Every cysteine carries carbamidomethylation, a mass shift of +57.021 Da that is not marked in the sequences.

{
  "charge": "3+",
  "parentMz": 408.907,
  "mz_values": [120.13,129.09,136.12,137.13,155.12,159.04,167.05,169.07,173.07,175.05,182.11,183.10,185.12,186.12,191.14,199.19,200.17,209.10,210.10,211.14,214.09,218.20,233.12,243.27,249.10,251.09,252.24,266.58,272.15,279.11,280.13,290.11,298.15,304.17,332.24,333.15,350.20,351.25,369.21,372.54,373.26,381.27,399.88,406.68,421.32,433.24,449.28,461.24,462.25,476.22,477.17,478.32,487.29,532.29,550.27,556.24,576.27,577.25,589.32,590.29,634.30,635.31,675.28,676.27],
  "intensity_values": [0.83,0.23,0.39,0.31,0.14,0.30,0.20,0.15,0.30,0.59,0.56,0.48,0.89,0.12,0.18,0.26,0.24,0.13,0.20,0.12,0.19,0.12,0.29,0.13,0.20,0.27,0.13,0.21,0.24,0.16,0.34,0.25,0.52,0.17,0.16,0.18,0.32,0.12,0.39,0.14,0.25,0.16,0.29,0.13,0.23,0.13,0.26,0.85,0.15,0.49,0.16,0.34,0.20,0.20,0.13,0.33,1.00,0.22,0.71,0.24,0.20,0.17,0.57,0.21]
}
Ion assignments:
mz,ion
136.12,imm Y
167.05,y1-H2O
185.12,y1
280.13,y2-H2O
298.15,y2
332.24,b3-H2O
333.15,b3-NH3
350.20,b3
421.32,a4
449.28,b4
461.24,y3
462.25,y3 M+1
532.29,b5-H2O
550.27,b5
576.27,y4
577.25,y4 M+1
675.28,y5
676.27,y5 M+1
Likeliest peptide: K(+8)VNVTVDYIR(+10) 0.99
Elemental formula: C42[13C]12H91N9[15N]6O16 | Protein match: Staphylococcal nuclease domain-containing protein 1 (SND1, Q7KZF4) | Species: Homo sapiens | Precursor neutral mass: 1223.699 Da

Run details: Organism: Homo sapiens. Acquisition was done on Orbitrap Fusion. Fragment tolerance: 0.5 m/z.